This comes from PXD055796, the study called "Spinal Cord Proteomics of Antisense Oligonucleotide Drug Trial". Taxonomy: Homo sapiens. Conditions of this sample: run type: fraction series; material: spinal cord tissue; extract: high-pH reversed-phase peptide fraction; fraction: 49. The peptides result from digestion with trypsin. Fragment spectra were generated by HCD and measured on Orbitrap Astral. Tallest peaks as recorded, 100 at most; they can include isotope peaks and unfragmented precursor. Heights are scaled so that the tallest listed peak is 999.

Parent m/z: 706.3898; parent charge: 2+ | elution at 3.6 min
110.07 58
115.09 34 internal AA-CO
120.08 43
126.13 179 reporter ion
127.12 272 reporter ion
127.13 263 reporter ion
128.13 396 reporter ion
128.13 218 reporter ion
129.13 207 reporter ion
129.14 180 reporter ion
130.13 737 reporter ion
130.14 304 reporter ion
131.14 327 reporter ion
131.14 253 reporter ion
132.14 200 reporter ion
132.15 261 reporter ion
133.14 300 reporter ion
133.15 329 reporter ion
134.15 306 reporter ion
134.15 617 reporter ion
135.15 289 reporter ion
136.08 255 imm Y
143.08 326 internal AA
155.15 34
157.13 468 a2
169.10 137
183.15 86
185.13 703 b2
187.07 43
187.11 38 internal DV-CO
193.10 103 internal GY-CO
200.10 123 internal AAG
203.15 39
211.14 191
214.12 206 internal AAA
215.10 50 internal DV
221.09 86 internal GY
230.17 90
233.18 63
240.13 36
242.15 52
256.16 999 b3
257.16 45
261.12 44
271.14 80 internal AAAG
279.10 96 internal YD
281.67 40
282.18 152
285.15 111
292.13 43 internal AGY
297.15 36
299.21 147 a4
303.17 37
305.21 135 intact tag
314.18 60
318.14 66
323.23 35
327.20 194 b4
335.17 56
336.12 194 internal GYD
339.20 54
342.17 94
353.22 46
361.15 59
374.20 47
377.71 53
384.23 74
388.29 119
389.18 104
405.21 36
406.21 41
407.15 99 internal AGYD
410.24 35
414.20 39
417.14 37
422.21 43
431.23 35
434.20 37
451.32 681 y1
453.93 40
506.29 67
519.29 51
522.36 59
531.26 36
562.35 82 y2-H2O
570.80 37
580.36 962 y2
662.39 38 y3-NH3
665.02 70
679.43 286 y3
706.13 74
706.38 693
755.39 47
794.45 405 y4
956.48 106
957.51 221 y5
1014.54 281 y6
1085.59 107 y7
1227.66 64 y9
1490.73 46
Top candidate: ALAAAGYDVEK(+304.21)
Assignment confidence: confident
PTMs: a TMTpro tag on K11
Molecular formula: C57[13C]7H103N13[15N]2O20
Cleavages seen: 9 of 10
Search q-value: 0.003
Observed mass: 1410.765 Da
Order not fixed by the main ion series: A1-L2